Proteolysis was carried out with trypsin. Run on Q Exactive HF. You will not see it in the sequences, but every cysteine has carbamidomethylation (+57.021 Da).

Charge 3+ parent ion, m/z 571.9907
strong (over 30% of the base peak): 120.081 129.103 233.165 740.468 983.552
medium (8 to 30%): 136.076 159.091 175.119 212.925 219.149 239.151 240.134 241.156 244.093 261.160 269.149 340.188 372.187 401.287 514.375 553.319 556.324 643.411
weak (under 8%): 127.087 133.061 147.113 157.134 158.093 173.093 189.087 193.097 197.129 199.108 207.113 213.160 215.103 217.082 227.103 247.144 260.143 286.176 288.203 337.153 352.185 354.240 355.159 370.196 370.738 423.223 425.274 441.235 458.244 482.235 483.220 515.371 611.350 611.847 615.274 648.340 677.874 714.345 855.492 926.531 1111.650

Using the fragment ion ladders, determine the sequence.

With m/z 571.9907 and charge 3+, the precursor has a neutral mass of 1712.950 Da.

y ladder, read from the C-terminal end, beginning with water plus a proton (19.018):
y1 175.119: +156.101 = R
y2 288.203: +113.084 = L/I
y3 401.287: +113.084 = L/I
y4 514.375: +113.088 = L/I
y5 643.411: +129.036 = E
y6 740.468: +97.057 = P
y7 855.492: +115.024 = D
y8 926.531: +71.039 = A
y9 983.552: +57.021 = G
y10 1111.650: +128.098 = K
Delta mass, final y ion to intact peptide (MH+): 602.31 = a gap, left open

Result: <602.31>KGADPELLLR, incomplete where a mass is shown. I and L are not distinguished.

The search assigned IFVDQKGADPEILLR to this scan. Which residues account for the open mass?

IFVDQ accounts for the 602.31 gap (calc. 602.306).
Peptide mass: 1712.946 Da (calculated).

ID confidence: 99%
Marked peaks: 120.081 [F immonium]; 158.093 [y1-NH3]; 175.119 [y1]; 199.108 [int PE-CO]; 215.103 [int VD]; 219.149 [int FV-CO]; 227.103 [int PE]; 233.165 [a2]; 244.093 [int DQ]; 247.144 [int FV]; 261.160 [b2]; 288.203 [y2]; 340.188 [int PEI]; 370.738 [y6++]; 372.187 [int DQK]; 401.287 [y3]; 514.375 [y4]; 556.324 [y10++]; 611.350 [y11-H2O++]; 611.847 [y11-NH3++]; 643.411 [y5]; 648.340 [b12-H2O++]; 677.874 [y12++]; 740.468 [y6]; 855.492 [y7]; 926.531 [y8]; 983.552 [y9]; 1111.650 [y10]